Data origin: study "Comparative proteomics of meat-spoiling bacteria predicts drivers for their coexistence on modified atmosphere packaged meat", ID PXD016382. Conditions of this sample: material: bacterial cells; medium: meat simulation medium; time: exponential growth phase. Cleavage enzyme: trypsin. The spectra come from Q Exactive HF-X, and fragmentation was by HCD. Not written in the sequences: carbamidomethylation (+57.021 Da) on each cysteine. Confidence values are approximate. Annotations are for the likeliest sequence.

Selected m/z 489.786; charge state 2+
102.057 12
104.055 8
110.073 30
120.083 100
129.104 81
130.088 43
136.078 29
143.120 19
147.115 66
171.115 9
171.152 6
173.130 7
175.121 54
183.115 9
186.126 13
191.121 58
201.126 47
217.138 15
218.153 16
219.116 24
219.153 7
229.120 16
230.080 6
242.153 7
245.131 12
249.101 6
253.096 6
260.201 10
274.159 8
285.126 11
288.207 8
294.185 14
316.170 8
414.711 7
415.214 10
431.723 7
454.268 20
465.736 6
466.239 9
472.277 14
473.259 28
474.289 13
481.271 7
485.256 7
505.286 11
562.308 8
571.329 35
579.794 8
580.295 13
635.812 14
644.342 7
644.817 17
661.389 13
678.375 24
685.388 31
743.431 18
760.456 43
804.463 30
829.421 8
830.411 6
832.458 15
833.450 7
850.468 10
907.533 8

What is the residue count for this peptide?
8 residues.

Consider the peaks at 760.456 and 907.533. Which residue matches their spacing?
Subtraction gives 147.077, which matches the residue mass of phenylalanine (F) (147.068).

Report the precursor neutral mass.
Neutral mass = 2 × (m/z − 1.00728) = 977.557 Da.

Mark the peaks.
- 147.115: y1 +K
- 294.185: y2 +F
- 505.286: y4 +PN
- 661.389: y5 +R
- 760.456: y6 +V
- 907.533: y7 +F
- 454.268: y7++
- 219.116: b2 +AF
- 474.289: b4 +VR
- 685.388: b6 +PN
- 832.458: b7 +F
- 129.104: y1-H2O
- 130.088: y1-NH3
- 743.431: y6-NH3
- 191.121: a2
- 804.463: a7
- 481.271: precursor-NH3++
- 120.083: immonium F

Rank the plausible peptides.
AFVRPNFK [99%]

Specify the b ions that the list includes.
b2, b4, b6 and b7.

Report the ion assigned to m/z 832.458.
The annotation at m/z 832.458 is b7, which stands for the first 7 residues (AFVRPNF), charge 1+.